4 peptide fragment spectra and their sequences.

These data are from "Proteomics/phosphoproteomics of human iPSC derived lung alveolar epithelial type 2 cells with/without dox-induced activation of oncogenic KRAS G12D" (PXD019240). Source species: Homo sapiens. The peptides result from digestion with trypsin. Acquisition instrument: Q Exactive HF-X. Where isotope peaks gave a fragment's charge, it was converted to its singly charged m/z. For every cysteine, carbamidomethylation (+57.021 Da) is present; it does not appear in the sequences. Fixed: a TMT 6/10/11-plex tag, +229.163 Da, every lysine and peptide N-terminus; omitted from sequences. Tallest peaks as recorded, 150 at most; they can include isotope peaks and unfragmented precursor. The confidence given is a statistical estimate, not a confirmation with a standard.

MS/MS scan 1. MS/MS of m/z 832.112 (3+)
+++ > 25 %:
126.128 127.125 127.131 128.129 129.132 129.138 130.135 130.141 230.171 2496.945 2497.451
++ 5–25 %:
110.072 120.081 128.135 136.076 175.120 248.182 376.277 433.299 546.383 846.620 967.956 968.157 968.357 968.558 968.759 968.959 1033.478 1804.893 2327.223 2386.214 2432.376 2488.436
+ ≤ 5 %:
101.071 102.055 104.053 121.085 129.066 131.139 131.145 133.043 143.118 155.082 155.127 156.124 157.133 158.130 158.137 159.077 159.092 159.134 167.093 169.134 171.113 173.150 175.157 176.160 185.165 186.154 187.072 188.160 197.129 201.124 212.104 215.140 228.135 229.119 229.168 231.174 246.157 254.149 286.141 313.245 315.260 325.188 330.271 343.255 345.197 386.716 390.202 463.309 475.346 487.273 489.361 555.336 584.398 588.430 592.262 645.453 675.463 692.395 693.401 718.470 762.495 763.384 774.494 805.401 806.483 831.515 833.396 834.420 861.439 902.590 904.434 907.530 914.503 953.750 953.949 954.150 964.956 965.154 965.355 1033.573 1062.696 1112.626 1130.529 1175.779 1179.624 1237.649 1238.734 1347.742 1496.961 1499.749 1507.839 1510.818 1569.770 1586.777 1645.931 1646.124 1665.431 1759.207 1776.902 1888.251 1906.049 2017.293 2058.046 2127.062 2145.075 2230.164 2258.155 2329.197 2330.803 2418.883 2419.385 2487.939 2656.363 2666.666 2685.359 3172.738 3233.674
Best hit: IPDHLTSGEGFDSFSSLVK
Confidence: fairly confident
Molecular formula: C107[13C]8H178N24[15N]2O35
Matched intensity: 38%
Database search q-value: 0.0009
Fragment ions:
376.277 → y1
475.346 → y2
588.430 → y3
675.463 → y4
762.495 → y5
343.255 → b1
555.336 → b3
692.395 → b4
1179.624 → b9
953.949 → b16++
315.260 → a1
102.055 → imm. E
110.072 → imm. H
120.081 → imm. F
230.171 → intact tag
126.128 → reporter
127.125 → reporter
127.131 → reporter
128.129 → reporter
128.135 → reporter
129.132 → reporter
129.138 → reporter
130.135 → reporter
130.141 → reporter
131.139 → reporter
131.145 → reporter
121.085 → imm. F M+1
231.174 → intact tag M+1
693.401 → b4 M+1

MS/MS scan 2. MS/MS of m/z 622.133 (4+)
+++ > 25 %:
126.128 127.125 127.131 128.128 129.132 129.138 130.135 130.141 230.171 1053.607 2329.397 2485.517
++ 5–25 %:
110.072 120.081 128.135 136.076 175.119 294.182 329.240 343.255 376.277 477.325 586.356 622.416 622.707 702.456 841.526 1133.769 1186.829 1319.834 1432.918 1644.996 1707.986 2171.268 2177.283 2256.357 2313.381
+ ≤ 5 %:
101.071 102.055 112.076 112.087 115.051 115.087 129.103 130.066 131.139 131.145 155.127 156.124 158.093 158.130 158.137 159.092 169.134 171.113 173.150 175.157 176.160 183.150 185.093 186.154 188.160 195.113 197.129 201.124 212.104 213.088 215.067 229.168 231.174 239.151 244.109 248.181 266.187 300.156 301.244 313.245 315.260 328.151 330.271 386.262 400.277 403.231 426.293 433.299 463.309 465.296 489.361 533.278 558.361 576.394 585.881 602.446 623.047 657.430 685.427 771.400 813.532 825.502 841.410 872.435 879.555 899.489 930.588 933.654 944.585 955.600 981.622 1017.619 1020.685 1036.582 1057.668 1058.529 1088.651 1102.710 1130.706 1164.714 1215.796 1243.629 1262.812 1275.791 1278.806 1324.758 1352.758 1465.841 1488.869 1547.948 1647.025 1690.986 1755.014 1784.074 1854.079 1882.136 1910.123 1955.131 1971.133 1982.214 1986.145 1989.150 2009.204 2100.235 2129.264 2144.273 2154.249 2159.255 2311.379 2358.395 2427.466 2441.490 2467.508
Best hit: LGWVRPDLGELSKVTK
Confidence: confident
Molecular formula: C106[13C]12H196N25[15N]3O29
Matched intensity: 64%
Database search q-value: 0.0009
Fragment ions:
376.277 → y1
477.325 → y2
576.394 → y3
933.654 → y4
1020.685 → y5
1133.769 → y6
1262.812 → y7
1319.834 → y8
1432.918 → y9
1547.948 → y10
1644.996 → y11
343.255 → b1
400.277 → b2
586.356 → b3
685.427 → b4
841.526 → b5
1053.607 → b7
1352.758 → b10
1465.841 → b11
1910.123 → b13
2009.204 → b14
1784.074 → y12-NH3
1036.582 → b7-NH3
315.260 → a1
558.361 → a3
657.430 → a4
813.532 → a5
1324.758 → a10
1882.136 → a13
2485.517 → parent
300.156 → internal-LGE
102.055 → imm. E
112.087 → imm. R-NH3
159.092 → imm. W
230.171 → intact tag
126.128 → reporter
127.125 → reporter
127.131 → reporter
128.128 → reporter
128.135 → reporter
129.132 → reporter
129.138 → reporter
130.135 → reporter
130.141 → reporter
131.139 → reporter
131.145 → reporter
231.174 → intact tag M+1

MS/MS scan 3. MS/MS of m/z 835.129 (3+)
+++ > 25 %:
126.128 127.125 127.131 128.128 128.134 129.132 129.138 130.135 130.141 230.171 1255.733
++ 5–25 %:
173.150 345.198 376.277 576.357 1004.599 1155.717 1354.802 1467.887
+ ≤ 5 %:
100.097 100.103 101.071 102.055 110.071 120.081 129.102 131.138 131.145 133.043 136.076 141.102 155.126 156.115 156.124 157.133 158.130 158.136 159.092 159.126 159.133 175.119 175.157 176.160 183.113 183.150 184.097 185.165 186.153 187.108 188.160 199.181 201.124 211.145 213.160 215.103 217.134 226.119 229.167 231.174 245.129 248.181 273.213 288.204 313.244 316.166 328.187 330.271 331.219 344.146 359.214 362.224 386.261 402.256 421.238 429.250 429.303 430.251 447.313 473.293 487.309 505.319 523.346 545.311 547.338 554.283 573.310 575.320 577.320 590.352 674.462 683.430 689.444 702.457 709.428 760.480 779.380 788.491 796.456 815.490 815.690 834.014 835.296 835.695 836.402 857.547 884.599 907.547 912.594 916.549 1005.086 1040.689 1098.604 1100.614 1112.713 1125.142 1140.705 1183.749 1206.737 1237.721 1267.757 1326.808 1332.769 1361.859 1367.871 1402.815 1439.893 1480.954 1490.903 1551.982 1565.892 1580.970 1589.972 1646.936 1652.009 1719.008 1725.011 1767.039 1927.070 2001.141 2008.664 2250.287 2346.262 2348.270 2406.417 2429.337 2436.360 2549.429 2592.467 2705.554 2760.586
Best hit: EAFSDGITSVKNSWFK
Confidence: fairly confident
Molecular formula: C107[13C]12H182N23[15N]3O32
Matched intensity: 69%
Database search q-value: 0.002
Fragment ions:
376.277 → y1
523.346 → y2
709.428 → y3
796.456 → y4
1267.757 → y6
1725.011 → y11
1927.070 → y13
359.214 → b1
430.251 → b2
577.320 → b3
779.380 → b5
331.219 → a1
402.256 → a2
102.055 → imm. E
120.081 → imm. F
159.092 → imm. W
230.171 → intact tag
126.128 → reporter
127.125 → reporter
127.131 → reporter
128.128 → reporter
128.134 → reporter
129.132 → reporter
129.138 → reporter
130.135 → reporter
130.141 → reporter
131.138 → reporter
131.145 → reporter
231.174 → intact tag M+1

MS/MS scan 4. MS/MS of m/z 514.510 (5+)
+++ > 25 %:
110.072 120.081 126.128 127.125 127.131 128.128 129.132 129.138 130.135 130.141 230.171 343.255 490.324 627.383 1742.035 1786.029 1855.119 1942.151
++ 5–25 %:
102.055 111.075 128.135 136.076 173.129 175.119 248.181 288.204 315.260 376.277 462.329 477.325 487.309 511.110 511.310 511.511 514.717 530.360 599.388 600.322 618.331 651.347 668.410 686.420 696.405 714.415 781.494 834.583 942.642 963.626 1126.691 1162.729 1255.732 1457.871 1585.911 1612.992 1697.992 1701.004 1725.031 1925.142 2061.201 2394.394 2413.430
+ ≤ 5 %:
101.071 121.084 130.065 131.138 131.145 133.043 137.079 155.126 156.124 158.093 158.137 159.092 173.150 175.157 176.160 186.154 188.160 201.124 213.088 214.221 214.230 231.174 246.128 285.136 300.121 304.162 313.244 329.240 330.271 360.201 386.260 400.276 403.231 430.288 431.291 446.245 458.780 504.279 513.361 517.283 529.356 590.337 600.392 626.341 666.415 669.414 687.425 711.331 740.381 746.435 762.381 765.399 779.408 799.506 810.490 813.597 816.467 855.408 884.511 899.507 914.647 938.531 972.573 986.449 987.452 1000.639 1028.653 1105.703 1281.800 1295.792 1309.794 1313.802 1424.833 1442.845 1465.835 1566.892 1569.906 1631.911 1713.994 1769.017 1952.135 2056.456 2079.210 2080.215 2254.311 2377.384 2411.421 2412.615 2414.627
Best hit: LFHSLEKEYEKTK
Confidence: confident
Molecular formula: C108[13C]16H198N22[15N]4O31
Matched intensity: 73%
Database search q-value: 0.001
Fragment ions:
376.277 → y1
477.325 → y2
834.583 → y3
963.626 → y4
1126.691 → y5
1255.732 → y6
1612.992 → y7
1742.035 → y8
1855.119 → y9
1942.151 → y10
2079.210 → y11
343.255 → b1
490.324 → b2
627.383 → b3
714.415 → b4
1313.802 → b7
1442.845 → b8
2061.201 → y11-H2O
696.405 → b4-H2O
938.531 → b6-H2O
1295.792 → b7-H2O
1424.833 → b8-H2O
315.260 → a1
462.329 → a2
599.388 → a3
686.420 → a4
511.110 → parent-NH3^5
173.129 → internal-SL-CO
201.124 → internal-SL
285.136 → internal-FH
487.309 → internal-EK
600.392 → internal-LEK
687.425 → internal-SLEK
102.055 → imm. E
110.072 → imm. H
120.081 → imm. F
136.076 → imm. Y
230.171 → intact tag
126.128 → reporter
127.125 → reporter
127.131 → reporter
128.128 → reporter
128.135 → reporter
129.132 → reporter
129.138 → reporter
130.135 → reporter
130.141 → reporter
131.138 → reporter
131.145 → reporter
111.075 → imm. H M+1
121.084 → imm. F M+1
137.079 → imm. Y M+1
231.174 → intact tag M+1
511.310 → parent-NH3^5 M+1
511.511 → parent-NH3^5 M+2
2080.215 → y11 M+1